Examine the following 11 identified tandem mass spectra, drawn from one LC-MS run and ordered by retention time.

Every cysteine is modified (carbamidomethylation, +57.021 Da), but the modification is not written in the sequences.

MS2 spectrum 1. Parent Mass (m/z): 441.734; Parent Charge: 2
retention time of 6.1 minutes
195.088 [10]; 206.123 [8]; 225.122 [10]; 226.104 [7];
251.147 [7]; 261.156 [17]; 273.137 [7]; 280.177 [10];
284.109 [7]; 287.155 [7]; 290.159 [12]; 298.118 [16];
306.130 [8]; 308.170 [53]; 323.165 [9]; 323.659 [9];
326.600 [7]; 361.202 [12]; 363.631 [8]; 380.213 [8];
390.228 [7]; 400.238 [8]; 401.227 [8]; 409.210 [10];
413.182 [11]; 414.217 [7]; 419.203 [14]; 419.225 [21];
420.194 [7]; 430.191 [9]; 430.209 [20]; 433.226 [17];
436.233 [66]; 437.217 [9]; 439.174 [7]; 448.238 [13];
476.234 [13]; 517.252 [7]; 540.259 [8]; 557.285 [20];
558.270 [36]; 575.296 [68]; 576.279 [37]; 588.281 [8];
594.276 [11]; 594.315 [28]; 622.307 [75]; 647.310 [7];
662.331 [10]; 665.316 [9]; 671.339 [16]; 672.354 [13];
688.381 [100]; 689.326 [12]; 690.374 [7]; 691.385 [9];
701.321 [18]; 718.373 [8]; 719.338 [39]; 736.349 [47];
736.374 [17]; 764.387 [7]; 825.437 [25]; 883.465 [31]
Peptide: GHLQWNK (0.98)
Assignments: 195.088 [b2] | 261.156 [y2] | 280.177 [a3] | 290.159 [b3-18] | 308.170 [b3] | 419.203 [b4-17] | 430.209 [y3-17] | 433.226 [prec-17^2] | 436.233 [b4] | 557.285 [y4-18] | 558.270 [y4-17] | 575.296 [y4] | 594.315 [a5] | 622.307 [b5] | 671.339 [y5-17] | 688.381 [y5] | 719.338 [b6-17] | 736.349 [b6] | 825.437 [y6]

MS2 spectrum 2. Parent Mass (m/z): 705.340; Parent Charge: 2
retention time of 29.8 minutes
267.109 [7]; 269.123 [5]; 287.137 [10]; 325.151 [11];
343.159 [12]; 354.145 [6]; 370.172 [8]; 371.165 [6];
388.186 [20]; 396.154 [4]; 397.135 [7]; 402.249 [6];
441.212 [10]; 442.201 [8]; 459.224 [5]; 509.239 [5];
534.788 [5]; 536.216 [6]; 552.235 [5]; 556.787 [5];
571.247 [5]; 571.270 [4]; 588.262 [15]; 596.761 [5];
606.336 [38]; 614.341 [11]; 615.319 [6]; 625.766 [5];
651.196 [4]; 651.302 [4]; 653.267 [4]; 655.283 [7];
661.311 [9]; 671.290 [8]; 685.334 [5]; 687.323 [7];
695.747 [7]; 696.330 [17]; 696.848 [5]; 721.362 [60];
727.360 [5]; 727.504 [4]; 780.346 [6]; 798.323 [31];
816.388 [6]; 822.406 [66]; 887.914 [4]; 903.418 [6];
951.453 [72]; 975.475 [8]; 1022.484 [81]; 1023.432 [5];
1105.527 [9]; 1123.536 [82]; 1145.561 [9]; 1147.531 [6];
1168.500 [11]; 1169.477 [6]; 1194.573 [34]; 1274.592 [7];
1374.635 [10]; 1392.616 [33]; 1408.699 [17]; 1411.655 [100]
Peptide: TNATAETDGFQVR (0.99)
Assignments: 269.123 [b3-18] | 287.137 [b3] | 370.172 [b4-18] | 388.186 [b4] | 402.249 [y3] | 441.212 [b5-18] | 442.201 [b5-17] | 459.224 [b5] | 571.247 [b6-17] | 588.262 [b6] | 606.336 [y5] | 671.290 [b7-18] | 696.330 [prec-18^2] | 721.362 [y6] | 822.406 [y7] | 951.453 [y8] | 1022.484 [y9] | 1105.527 [y10-18] | 1123.536 [y10] | 1194.573 [y11]

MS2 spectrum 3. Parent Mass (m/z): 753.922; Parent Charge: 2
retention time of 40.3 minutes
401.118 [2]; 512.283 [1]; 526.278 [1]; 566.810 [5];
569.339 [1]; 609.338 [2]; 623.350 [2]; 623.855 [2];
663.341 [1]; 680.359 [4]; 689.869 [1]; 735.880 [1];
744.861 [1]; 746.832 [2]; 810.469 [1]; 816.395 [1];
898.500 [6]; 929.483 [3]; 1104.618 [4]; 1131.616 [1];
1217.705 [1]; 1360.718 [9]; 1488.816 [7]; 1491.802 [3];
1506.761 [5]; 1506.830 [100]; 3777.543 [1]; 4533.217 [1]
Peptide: RLELGLESPHLDK (0.90)
Assignments: 512.283 [y4] | 566.810 [b10^2] | 569.339 [b5] | 609.338 [y5] | 623.350 [b11^2] | 623.855 [b11^2 13C] | 898.500 [b8] | 1360.718 [b12] | 1506.830 [prec]

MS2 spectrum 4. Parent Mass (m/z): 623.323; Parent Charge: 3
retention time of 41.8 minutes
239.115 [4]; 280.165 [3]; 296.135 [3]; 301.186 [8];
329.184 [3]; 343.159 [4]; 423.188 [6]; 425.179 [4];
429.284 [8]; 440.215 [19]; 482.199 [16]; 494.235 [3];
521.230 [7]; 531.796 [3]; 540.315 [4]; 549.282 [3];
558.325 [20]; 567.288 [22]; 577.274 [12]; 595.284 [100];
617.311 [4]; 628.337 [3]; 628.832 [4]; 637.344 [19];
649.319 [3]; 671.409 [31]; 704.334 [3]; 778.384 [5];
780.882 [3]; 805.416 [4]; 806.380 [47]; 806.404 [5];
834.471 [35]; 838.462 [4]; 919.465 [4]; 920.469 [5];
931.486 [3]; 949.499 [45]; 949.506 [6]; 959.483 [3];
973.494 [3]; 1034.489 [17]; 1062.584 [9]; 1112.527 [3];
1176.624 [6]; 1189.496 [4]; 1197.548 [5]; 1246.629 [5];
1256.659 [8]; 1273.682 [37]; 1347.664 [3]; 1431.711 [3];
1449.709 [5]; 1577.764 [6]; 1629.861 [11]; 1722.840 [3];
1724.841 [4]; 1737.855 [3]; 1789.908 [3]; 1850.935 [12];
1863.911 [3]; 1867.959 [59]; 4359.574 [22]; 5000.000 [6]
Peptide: THGEGIPNIDYLEKPGK (0.99)
Assignments: 239.115 [b2] | 296.135 [b3] | 301.186 [y3] | 343.159 [int NID] | 425.179 [b4] | 429.284 [y4] | 440.215 [int PNID] | 482.199 [b5] | 531.796 [y9^2] | 540.315 [y5-18] | 558.325 [y5] | 567.288 [a6] | 577.274 [b6-18] | 595.284 [b6] | 628.337 [y11-18^2] | 628.832 [y11-17^2] | 637.344 [y11^2] | 671.409 [y6] | 778.384 [a8] | 806.380 [b8] | 834.471 [y7] | 919.465 [b9] | 920.469 [b9 13C] | 931.486 [y8-18] | 949.499 [y8] | 1034.489 [b10] | 1062.584 [y9] | 1176.624 [y10] | 1197.548 [b11] | 1256.659 [y11-17] | 1273.682 [y11] | 1629.861 [y15] | 1867.959 [prec]

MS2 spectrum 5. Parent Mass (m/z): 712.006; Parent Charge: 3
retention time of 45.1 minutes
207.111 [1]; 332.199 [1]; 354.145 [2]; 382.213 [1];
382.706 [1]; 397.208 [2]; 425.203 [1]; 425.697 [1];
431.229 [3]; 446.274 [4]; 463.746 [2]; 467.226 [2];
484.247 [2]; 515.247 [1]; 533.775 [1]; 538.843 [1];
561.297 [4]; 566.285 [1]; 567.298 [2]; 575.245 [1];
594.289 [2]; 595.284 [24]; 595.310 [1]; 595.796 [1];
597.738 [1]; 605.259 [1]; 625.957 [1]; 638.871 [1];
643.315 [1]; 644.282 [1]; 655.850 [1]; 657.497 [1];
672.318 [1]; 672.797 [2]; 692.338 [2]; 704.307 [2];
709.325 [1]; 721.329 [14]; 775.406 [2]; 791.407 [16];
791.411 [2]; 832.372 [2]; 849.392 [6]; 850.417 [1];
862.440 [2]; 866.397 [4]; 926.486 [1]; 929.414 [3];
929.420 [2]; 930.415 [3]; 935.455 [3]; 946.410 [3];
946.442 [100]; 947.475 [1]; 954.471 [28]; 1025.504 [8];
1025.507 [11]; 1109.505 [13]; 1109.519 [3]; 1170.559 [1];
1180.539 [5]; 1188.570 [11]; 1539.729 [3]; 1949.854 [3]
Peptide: THDLQPVYAYPQCDASIR (0.99)
Assignments: 354.145 [b3] | 425.203 [y7^2] | 431.229 [int PVYA] | 446.274 [y4] | 467.226 [b4] | 561.297 [y5] | 594.289 [int PVYAY] | 595.284 [b5] | 643.315 [b11^2] | 692.338 [b6] | 704.307 [y6-17] | 721.329 [y6] | 791.407 [b7] | 832.372 [y7-17] | 849.392 [y7] | 929.414 [y8-17] | 930.415 [y8-17 13C] | 946.442 [y8] | 954.471 [b8] | 1025.504 [b9] | 1109.505 [y9] | 1170.559 [b10-18] | 1180.539 [y10] | 1188.570 [b10] | 1539.729 [y13]

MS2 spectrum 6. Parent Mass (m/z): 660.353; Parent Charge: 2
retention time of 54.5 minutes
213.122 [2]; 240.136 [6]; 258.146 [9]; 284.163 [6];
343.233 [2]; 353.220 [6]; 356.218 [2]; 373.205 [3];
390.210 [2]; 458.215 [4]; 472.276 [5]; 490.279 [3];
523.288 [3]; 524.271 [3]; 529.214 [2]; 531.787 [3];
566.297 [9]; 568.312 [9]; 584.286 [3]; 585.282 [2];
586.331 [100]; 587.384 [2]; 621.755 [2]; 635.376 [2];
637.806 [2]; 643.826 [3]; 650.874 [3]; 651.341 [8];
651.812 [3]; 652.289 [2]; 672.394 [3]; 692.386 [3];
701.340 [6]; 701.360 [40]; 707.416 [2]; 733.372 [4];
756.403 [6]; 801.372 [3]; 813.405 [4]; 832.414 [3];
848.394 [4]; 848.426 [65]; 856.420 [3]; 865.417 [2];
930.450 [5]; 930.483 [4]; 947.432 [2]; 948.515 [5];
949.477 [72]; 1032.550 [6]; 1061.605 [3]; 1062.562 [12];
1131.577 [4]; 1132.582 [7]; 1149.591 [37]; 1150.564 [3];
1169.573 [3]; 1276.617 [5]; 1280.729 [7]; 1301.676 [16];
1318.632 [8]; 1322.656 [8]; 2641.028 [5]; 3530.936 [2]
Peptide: AVSLTFDPVTNR (0.99)
Assignments: 240.136 [b3-18] | 258.146 [b3] | 353.220 [b4-18] | 390.210 [y3] | 472.276 [b5] | 531.787 [y9^2] | 566.297 [y10-18^2] | 586.331 [y5] | 651.341 [prec-18^2] | 701.360 [y6] | 813.405 [b8-18] | 848.426 [y7] | 930.483 [b9] | 949.477 [y8] | 1062.562 [y9] | 1131.577 [y10-18] | 1149.591 [y10]

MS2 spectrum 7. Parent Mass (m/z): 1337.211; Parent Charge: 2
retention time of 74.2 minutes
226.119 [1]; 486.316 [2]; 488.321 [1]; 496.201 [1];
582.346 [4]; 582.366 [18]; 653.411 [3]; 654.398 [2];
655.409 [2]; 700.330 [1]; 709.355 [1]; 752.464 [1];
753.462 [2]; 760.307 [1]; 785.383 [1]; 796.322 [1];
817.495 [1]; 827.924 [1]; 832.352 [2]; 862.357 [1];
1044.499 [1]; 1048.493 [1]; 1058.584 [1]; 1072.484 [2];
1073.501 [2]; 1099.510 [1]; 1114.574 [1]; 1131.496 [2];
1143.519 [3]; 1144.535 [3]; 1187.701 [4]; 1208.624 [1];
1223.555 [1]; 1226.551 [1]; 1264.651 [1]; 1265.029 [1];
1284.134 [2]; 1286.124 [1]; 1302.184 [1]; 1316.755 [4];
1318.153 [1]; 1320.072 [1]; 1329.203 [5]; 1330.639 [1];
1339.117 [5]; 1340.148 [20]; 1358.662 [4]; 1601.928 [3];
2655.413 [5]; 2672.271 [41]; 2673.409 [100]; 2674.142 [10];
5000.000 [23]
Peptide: GSEVADSNAQIATLEPQPLVAPPQIK (0.90)
Assignments: 582.366 [y5] | 653.411 [y6] | 752.464 [y7] | 760.307 [b8] | 1044.499 [a11] | 1072.484 [b11] | 1143.519 [b12] | 1187.701 [y11] | 1226.551 [b13-18] | 1316.755 [y12] | 1601.928 [y15] | 2673.409 [prec]

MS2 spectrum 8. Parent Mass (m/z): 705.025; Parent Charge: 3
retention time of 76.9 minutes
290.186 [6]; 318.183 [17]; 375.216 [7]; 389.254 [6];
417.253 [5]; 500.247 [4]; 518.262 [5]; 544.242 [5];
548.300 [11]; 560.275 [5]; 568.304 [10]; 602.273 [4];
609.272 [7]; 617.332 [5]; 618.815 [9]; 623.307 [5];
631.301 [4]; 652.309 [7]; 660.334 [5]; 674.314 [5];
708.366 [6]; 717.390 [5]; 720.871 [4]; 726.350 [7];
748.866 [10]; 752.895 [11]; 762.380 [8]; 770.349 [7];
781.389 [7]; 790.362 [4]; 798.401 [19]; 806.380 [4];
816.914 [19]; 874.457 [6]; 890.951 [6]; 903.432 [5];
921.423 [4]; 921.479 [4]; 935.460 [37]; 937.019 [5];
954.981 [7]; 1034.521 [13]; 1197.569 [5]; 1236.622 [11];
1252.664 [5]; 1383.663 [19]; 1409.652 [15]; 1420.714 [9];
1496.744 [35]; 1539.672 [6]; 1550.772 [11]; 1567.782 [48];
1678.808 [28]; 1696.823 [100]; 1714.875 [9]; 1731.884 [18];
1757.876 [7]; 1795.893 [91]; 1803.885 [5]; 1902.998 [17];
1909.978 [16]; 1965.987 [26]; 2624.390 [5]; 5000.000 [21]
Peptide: FGIVEALM[Oxidation]TTVHSYTATQK (0.99)
Assignments: 290.186 [a3] | 318.183 [b3] | 389.254 [a4] | 417.253 [b4] | 548.300 [y5] | 617.332 [b6] | 618.815 [y11^2] | 748.866 [y13^2] | 798.401 [y7] | 935.460 [y8] | 954.981 [y17^2] | 1034.521 [y9] | 1236.622 [y11] | 1383.663 [y12] | 1496.744 [y13] | 1550.772 [y14-17] | 1567.782 [y14] | 1678.808 [y15-18] | 1696.823 [y15] | 1731.884 [y16-64] | 1795.893 [y16] | 1965.987 [y18]

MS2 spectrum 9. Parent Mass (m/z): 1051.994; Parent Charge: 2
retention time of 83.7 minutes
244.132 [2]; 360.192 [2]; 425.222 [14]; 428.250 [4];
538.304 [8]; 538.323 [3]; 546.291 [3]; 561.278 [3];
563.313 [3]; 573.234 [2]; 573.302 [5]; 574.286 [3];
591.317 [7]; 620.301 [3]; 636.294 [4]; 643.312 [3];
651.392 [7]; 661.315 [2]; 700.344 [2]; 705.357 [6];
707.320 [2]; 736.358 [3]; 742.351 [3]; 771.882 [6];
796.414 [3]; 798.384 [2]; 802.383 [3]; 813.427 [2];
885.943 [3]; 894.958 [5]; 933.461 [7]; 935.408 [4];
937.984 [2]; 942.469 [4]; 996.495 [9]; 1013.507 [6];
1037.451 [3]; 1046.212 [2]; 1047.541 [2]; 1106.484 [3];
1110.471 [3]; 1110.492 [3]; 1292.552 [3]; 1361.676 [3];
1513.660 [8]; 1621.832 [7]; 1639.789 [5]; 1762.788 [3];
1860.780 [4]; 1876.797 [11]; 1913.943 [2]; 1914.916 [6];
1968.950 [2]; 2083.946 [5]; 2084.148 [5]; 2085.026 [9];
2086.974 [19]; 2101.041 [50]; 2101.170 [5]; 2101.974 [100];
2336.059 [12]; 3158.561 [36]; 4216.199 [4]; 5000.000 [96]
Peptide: IINSYNDDGNWCIIFMK (0.90)
Assignments: 425.222 [y3] | 428.250 [b4] | 538.304 [y4] | 573.302 [b5-18] | 574.286 [b5-17] | 591.317 [b5] | 651.392 [y5] | 705.357 [b6] | 802.383 [b7-18] | 935.408 [b8] | 1106.484 [b10] | 1292.552 [b11] | 1876.797 [y15]

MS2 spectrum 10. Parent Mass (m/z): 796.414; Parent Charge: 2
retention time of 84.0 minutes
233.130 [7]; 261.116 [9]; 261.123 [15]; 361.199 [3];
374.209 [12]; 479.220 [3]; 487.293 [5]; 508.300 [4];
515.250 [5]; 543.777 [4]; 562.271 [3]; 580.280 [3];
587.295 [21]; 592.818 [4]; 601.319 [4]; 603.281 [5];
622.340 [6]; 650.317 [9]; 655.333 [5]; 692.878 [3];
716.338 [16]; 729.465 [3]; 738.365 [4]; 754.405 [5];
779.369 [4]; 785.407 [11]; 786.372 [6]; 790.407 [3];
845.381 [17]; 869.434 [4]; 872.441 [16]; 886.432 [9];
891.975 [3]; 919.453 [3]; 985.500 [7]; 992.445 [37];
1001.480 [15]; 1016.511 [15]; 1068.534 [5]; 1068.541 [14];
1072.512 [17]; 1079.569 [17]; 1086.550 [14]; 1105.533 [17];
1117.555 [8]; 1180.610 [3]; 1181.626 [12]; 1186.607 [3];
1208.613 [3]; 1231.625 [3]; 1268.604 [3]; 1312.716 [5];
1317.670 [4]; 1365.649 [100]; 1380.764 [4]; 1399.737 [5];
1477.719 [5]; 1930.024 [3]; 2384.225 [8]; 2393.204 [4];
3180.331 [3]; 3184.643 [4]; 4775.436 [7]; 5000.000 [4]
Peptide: LLPYIFEEPEWR (0.99)
Assignments: 361.199 [y2] | 374.209 [int LPY] | 487.293 [b4] | 587.295 [y4] | 650.317 [int PYIFE] | 716.338 [y5] | 845.381 [y6] | 992.445 [y7] | 1105.533 [y8] | 1231.625 [b10] | 1268.604 [y9] | 1365.649 [y10]
Likely interfering peptide: TPEQFPSVVTLLAESYNPHVR/3 at m/z 795.42, with 508.300 [y4] | 603.281 [b5] | 622.340 [y5] | 785.407 [y6] | 872.441 [y7] | 886.432 [b8] | 985.500 [b9] | 1001.480 [y8] | 1072.512 [y9] | 1086.550 [b10] | 1312.716 [b12] | 1399.737 [y12]

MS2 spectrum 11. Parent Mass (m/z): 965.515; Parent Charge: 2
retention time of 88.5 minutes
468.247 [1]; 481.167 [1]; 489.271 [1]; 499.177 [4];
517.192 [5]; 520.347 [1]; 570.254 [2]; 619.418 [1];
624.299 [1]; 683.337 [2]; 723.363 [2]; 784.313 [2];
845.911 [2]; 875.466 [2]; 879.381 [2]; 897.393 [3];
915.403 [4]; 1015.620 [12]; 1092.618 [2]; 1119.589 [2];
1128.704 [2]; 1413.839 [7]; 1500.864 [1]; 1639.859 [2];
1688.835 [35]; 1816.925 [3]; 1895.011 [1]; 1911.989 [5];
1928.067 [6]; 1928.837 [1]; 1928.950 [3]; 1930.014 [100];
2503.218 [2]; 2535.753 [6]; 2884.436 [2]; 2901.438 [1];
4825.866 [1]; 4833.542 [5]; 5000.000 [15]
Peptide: IKPGDSNVIMCLLDNLK (0.90)
Assignments: 489.271 [y4] | 875.466 [y7] | 1119.589 [y9] | 1688.835 [y15] | 1816.925 [y16] | 1930.014 [prec]
Likely interfering peptide: EGDQSPSTIPADIVFIIK/2 at m/z 965.51, with 517.192 [b5] | 520.347 [y4] | 619.418 [y5] | 915.403 [b9] | 1015.620 [y9] | 1128.704 [y10] | 1413.839 [y13] | 1500.864 [y14]

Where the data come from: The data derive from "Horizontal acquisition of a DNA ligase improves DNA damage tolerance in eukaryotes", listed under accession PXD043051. The sample is from Adineta vaga. Cleavage enzyme: trypsin. Acquisition was done on timsTOF Pro.